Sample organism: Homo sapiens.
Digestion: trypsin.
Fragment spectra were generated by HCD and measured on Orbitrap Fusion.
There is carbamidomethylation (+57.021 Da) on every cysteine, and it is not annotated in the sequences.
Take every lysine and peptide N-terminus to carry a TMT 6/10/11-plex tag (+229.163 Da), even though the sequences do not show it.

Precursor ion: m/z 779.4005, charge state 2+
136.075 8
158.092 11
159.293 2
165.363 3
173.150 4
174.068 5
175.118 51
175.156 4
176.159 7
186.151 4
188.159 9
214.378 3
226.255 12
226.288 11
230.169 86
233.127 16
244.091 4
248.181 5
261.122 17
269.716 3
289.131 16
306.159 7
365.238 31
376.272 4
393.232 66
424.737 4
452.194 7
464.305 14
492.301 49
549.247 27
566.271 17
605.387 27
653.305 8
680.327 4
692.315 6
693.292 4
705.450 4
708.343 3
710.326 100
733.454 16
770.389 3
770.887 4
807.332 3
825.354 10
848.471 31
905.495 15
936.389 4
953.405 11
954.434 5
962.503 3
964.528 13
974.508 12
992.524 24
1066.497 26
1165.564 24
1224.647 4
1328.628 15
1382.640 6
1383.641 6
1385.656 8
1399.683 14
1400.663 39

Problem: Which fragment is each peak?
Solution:
- y6+, 710.326
- cleaved tag, 230.169
- b1+, 393.232
- y1+, 175.118
- b2+, 492.301
- b5+, 848.471
- a1+, 365.238
- y4-NH3+, 549.247
- b3+, 605.387
- y9+, 1066.497
- b7+, 992.524
- y10+, 1165.564
- y4+, 566.271
- internal PY, 261.122
- y2-NH3+, 289.131
- internal PY-CO, 233.127
- b6+, 905.495
- a2+, 464.305
- a7+, 964.528
- b7-H2O+, 974.508
- y8+, 953.405
- y1-NH3+, 158.092
- y7+, 825.354
- y5+, 653.305
- immonium Y, 136.075
- y2+, 306.159
- y3-NH3+, 452.194
- y6-H2O+, 692.315
- y8-NH3+, 936.389
- y6-NH3+, 693.292
- internal QD, 244.091
- precursor-NH3++, 770.887
- precursor-H2O++, 770.389

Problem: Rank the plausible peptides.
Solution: YVLQDGSPYMR
Probability correct: 0.99

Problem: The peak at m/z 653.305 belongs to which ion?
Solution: The ion at m/z 653.305 is y5+, corresponding to the last 5 residues (SPYMR), charge 1+.